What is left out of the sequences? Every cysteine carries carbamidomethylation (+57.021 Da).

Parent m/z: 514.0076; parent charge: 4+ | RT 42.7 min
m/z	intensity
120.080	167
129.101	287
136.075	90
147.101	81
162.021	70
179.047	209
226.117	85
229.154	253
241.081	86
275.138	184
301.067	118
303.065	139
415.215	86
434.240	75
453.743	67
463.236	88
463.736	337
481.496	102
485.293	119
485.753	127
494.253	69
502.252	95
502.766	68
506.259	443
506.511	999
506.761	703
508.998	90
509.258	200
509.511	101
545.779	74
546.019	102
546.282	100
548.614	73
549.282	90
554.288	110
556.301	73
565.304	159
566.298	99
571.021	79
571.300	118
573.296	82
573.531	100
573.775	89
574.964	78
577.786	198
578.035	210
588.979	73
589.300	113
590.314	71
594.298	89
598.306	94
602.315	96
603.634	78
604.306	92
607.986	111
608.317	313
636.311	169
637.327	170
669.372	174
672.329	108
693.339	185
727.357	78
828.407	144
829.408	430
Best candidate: GTKFLSYKFSNSGSRITC
Estimated confidence: 0.90
Matched intensity: 17%; Backbone bonds with an ion: 7 of 17; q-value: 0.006; Source protein: Phospholipase A2, membrane associated (PLA2G2A, P14555)
Interpreted peaks: immonium F (120.08) | immonium Y (136.08) | y1 (179.05) | b4 (434.24) | b14+++ (502.25) | p-H2O++++ (509.51) | y4 (549.28) | b15+++ (554.29) | b10-H2O++ (571.30) | y5 (636.31) | b11++ (637.33) | b12-NH3++ (672.33) | y6 (693.34)

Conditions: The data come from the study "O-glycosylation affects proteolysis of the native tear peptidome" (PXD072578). Organism(s): Homo sapiens. Conditions of this sample: material: tear fluid; extract: endogenous peptides (10 kDa filtrate). The analysis was done without digesting the sample with a protease. Instrument: Orbitrap Eclipse; fragmentation: HCD.